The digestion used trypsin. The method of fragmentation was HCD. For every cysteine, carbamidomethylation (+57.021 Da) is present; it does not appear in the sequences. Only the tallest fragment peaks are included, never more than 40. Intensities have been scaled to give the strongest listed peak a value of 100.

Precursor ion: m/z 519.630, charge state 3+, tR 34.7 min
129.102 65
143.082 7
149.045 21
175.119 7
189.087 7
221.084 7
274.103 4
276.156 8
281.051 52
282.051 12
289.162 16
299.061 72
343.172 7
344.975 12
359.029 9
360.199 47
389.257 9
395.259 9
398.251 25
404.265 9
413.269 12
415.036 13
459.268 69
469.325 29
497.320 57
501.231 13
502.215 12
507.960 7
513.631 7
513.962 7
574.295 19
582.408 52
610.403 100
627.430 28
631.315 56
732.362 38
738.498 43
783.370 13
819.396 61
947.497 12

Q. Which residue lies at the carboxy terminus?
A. Arginine, symbol R.

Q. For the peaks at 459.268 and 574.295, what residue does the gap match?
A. The step is 115.027; aspartate (D) has residue mass 115.027 and matches it.

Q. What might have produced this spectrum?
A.
1) RLQVLKSTGDVAGGR 0.90

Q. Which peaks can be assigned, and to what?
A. [(610.403, "b(5)"), (459.268, "y(5)"), (819.396, "y(9)"), (497.320, "b(4)"), (631.315, "y(7)"), (582.408, "a(5)"), (360.199, "y(4)"), (738.498, "b(6)"), (732.362, "y(8)"), (469.325, "a(4)"), (398.251, "b(3)"), (574.295, "y(6)"), (289.162, "y(3)"), (413.269, "b(7) 2+"), (947.497, "y(10)"), (404.265, "b(7)-H2O 2+"), (513.962, "parent-NH3 3+"), (175.119, "y(1)"), (513.631, "parent-H2O 3+"), (189.087, "int(ST)"), (343.172, "y(4)-NH3"), (274.103, "int(TGD)")]

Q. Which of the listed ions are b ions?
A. b3, b4, b5, b6 and b7.

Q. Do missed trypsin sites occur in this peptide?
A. Cleavage was missed after R1 and K6, for a total of 2.